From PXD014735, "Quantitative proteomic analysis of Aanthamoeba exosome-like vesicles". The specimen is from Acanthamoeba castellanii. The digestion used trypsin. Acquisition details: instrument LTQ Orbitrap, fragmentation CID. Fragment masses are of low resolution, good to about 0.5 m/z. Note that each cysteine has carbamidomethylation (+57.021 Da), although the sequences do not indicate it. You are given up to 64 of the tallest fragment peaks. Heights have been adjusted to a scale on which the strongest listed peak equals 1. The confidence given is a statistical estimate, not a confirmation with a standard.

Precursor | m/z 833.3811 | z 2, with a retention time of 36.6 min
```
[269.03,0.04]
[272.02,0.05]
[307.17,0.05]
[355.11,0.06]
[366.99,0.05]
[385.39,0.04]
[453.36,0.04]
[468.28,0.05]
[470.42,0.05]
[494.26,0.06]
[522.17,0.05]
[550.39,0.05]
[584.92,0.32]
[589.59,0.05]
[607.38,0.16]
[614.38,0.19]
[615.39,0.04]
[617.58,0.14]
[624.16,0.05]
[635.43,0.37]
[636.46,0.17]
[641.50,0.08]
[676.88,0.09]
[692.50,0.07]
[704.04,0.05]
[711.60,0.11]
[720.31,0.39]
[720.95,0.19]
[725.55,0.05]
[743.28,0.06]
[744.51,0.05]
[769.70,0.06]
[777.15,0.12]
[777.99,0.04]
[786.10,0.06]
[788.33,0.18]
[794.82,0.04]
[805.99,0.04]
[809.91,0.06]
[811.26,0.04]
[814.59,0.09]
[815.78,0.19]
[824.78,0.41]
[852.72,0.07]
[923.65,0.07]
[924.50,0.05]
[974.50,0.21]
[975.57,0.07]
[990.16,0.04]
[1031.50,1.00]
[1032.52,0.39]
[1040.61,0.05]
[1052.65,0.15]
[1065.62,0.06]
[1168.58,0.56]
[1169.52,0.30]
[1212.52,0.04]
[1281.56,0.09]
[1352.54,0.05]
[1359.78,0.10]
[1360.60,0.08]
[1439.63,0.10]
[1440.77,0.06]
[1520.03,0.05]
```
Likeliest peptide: ILSALHGCAECFCK, 99%
Mods: only the fixed ones | Elemental formula: C70H112N20O21S3 | Theoretical neutral mass: 1664.7473 Da | Precursor error: +0.2 ppm | Bond coverage: 12 of 13 | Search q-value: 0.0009 | Source protein: Acanthaporin domain-containing protein (ACA1_154230, L8GZX0) | Taxon: Acanthamoeba castellanii | Precursor neutral mass: 1664.748 Da | Stretches of unproven order: C13-K14
Matched peaks:
307.17 y2
385.39 b4
470.42 a5
584.92 y9++
614.38 y4
615.39 y4 isotope
617.58 b6-H2O
635.43 b6
636.46 b6 isotope
641.50 y10++
676.88 y11++
692.50 b7
711.60 y12-H2O++
720.31 y12++
743.28 y5
777.15 y13++
814.59 y6
824.78 precursor-H2O++
923.65 b9
924.50 b9 isotope
974.50 y7
975.57 y7 isotope
1031.50 y8
1032.52 y8 isotope
1052.65 b10
1168.58 y9
1169.52 y9 isotope
1212.52 b11
1281.56 y10
1352.54 y11
1359.78 b12
1360.60 b12 isotope
1439.63 y12
1440.77 y12 isotope